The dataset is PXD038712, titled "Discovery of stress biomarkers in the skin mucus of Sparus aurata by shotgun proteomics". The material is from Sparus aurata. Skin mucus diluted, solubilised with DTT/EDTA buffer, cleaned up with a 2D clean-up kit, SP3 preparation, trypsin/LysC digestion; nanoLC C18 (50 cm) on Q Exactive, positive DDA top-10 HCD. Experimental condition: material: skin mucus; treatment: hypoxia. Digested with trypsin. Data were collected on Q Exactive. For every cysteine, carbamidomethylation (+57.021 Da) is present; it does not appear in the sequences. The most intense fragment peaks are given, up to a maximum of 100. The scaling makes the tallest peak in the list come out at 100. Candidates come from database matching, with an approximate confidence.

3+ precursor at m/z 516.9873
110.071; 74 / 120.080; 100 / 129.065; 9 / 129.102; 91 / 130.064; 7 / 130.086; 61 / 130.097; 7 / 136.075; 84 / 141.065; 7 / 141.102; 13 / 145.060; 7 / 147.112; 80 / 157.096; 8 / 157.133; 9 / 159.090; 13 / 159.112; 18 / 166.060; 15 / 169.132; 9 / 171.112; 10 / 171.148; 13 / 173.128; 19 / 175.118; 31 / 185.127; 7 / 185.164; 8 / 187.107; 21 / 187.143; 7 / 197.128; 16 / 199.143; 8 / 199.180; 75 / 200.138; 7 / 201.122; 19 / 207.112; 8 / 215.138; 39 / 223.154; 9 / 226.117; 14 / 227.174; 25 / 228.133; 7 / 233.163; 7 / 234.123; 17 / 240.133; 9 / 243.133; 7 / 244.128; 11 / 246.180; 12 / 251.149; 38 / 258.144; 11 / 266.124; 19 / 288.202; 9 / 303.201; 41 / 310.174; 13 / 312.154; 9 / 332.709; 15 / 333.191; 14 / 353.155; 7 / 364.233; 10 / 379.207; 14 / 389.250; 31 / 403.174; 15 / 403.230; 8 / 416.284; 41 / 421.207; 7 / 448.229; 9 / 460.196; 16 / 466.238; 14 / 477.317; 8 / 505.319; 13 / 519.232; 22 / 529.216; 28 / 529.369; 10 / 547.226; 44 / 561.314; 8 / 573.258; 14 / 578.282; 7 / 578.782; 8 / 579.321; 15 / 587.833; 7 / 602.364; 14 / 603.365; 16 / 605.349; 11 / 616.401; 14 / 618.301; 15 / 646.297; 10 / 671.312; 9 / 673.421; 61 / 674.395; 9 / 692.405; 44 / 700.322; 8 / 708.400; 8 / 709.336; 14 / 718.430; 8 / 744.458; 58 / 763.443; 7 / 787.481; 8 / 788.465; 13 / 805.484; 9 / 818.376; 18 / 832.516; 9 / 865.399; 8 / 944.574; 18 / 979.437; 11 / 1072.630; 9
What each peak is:
- 147.112: y1 +K
- 246.180: y2 +V
- 303.201: y3 +G
- 416.284: y4 +I
- 529.369: y5 +I
- 616.401: y6 +S
- 673.421: y7 +G
- 744.458: y8 +A
- 944.574: y10 +SL
- 1072.630: y11 +Q
- 605.349: y12²⁺ +H
- 718.430: y14²⁺ +LI
- 227.174: b2 +LL
- 477.317: b4 +IH
- 692.405: b6 +QS
- 805.484: b7 +L
- 129.102: y1-H2O
- 130.086: y1-NH3
- 674.395: b6-H2O
- 787.481: b7-H2O
- 788.465: b7-NH3
- 199.180: a2
- 240.133: int. GSI-H2O
- 258.144: int. GSI
- 353.155: int. HQS
- 364.233: int. LIH
- 379.207: int. IHQ
- 466.238: int. IHQS
- 110.071: immonium H
Possible sequences:
1. LLIHQSLAGSIIGVK, firm, 99%
Modified residues: none; Calculated monoisotopic mass: 1547.9399 Da; Cleavages seen: 14 of 14; Protein: Heterogeneous nuclear ribonucleoprotein K (HNRNPK, A0A671V346); Organism: Sparus aurata